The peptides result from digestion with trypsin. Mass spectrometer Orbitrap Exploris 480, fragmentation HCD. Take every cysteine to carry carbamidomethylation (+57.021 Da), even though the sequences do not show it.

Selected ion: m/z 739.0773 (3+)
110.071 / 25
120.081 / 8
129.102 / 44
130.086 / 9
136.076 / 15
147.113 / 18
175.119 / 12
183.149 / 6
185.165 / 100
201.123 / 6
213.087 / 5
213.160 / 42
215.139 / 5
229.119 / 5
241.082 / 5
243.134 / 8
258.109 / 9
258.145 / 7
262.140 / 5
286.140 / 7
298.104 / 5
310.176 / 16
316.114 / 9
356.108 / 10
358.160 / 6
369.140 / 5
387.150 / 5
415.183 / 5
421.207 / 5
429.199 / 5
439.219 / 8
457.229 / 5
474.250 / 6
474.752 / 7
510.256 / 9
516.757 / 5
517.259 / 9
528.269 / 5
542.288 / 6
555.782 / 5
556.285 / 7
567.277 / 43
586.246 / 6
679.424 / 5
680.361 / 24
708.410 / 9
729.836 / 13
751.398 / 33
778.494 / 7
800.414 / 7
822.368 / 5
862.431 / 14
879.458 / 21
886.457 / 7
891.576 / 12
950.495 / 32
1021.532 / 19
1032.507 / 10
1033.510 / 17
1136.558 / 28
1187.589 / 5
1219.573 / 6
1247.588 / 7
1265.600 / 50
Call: RVNVPIVLHGSSGVPDEAIQK (very likely)
Modified residues: none
Formula: C97H163N29O30
Intensity explained: 18%
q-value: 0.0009
Neutral mass: 2214.210 Da
Residues whose order the peaks leave open: R1-I6, G10-V14, P15-Q20
Fragment assignments:
110.071 / 25 [H immonium]
120.081 / 8 [b2-NH3^2+]
129.102 / 44 [y1-H2O]
130.086 / 9 [y1-NH3]
136.076 / 15 [n/a]
147.113 / 18 [y1]
175.119 / 12 [n/a]
183.149 / 6 [n/a]
185.165 / 100 [n/a]
201.123 / 6 [n/a]
213.087 / 5 [n/a]
213.160 / 42 [n/a]
215.139 / 5 [n/a]
229.119 / 5 [n/a]
241.082 / 5 [n/a]
243.134 / 8 [n/a]
258.109 / 9 [n/a]
258.145 / 7 [y2-NH3]
262.140 / 5 [n/a]
286.140 / 7 [n/a]
298.104 / 5 [n/a]
310.176 / 16 [n/a]
316.114 / 9 [n/a]
356.108 / 10 [n/a]
358.160 / 6 [n/a]
369.140 / 5 [n/a]
387.150 / 5 [n/a]
415.183 / 5 [n/a]
421.207 / 5 [n/a]
429.199 / 5 [n/a]
439.219 / 8 [n/a]
457.229 / 5 [n/a]
474.250 / 6 [n/a]
474.752 / 7 [n/a]
510.256 / 9 [n/a]
516.757 / 5 [n/a]
517.259 / 9 [n/a]
528.269 / 5 [n/a]
542.288 / 6 [n/a]
555.782 / 5 [n/a]
556.285 / 7 [n/a]
567.277 / 43 [n/a]
586.246 / 6 [n/a]
679.424 / 5 [b6]
680.361 / 24 [n/a]
708.410 / 9 [b14^2+]
729.836 / 13 [n/a]
751.398 / 33 [n/a]
778.494 / 7 [b7]
800.414 / 7 [y7]
822.368 / 5 [n/a]
862.431 / 14 [n/a]
879.458 / 21 [n/a]
886.457 / 7 [n/a]
891.576 / 12 [b8]
950.495 / 32 [n/a]
1021.532 / 19 [n/a]
1032.507 / 10 [n/a]
1033.510 / 17 [n/a]
1136.558 / 28 [n/a]
1187.589 / 5 [y12]
1219.573 / 6 [n/a]
1247.588 / 7 [n/a]
1265.600 / 50 [n/a]
Likely interfering peptide: VIEDAAQAIGAEYK/2 at m/z 739.38, with 213.160 b2 | 310.176 y2 | 439.219 y3 | 457.229 b4 | 510.256 y4 | 528.269 b5 | 567.277 y5 | 680.361 y6 | 751.398 y7 | 879.458 y8 | 950.495 y9 | 1021.532 y10 | 1136.558 y11 | 1265.600 y12